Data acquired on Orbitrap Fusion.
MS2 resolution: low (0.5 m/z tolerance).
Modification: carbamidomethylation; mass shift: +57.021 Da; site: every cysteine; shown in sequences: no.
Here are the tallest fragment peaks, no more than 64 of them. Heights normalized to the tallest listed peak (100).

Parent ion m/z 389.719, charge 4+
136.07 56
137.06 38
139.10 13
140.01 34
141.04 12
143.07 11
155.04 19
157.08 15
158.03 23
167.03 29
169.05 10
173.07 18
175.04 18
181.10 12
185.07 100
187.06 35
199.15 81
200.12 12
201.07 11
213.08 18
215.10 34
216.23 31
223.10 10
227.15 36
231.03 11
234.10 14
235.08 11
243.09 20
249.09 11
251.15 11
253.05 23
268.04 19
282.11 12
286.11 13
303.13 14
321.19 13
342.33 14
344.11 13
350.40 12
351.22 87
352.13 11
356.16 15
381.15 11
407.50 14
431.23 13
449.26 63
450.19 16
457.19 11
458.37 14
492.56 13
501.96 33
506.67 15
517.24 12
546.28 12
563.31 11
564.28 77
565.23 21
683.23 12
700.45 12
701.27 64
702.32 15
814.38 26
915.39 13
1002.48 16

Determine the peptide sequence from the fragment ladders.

The precursor at m/z 389.719, charge 4+, has a neutral mass of 1554.847 Da.

y ladder from the C-terminus, baseline water + proton = 19.018:
y? 185.07: +166.05 = residues left unassigned
y? 321.19: +136.12 = residues left unassigned
y? 449.26: +128.07 = K/Q
y? 564.28: +115.02 = D
y? 701.27: +136.99 = H
y? 814.38: +113.11 = L/I
y? 915.39: +101.01 = T
y? 1002.48: +87.09 = S
Remaining mass between the last y ion and MH+: 553.37 = residues left unassigned

b series, reading in from the N-terminus, initial value a proton (1.007):
b2 227.15: +226.14 = a gap that fits E + P, or L/I + L/I (order open)
b3 356.16: +129.01 = E
b4 457.19: +101.03 = T

Given the precursor mass, the b ion at 457.19 and the y ion at 1002.48 break bonds that are 97.19 apart: P

From these steps alone: [226.14]ETPSTLHD(K/Q)[136.12][166.05]. Each L may be isoleucine.

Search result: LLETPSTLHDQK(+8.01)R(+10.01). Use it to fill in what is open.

- LL: calculated 226.168, observed 226.14
- K(+8.01): calculated 136.109, observed 136.12
- R(+10.01): calculated 166.109, observed 166.05
Calculated mass 1554.848 Da; observed 1554.847 Da.

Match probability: 99%
Ions assigned: 167.03 [y_1-H2O], 185.07 [y_1], 199.15 [a_2], 227.15 [b_2], 321.19 [y_2], 351.22 [y_5^2], 356.16 [b_3], 431.23 [y_3-H2O], 449.26 [y_3], 450.19 [y_3 iso1], 457.19 [b_4], 458.37 [y_7^2], 501.96 [y_8^2], 546.28 [y_4-H2O], 564.28 [y_4], 565.23 [y_4 iso1], 701.27 [y_5], 702.32 [y_5 iso1], 814.38 [y_6], 915.39 [y_7], 1002.48 [y_8]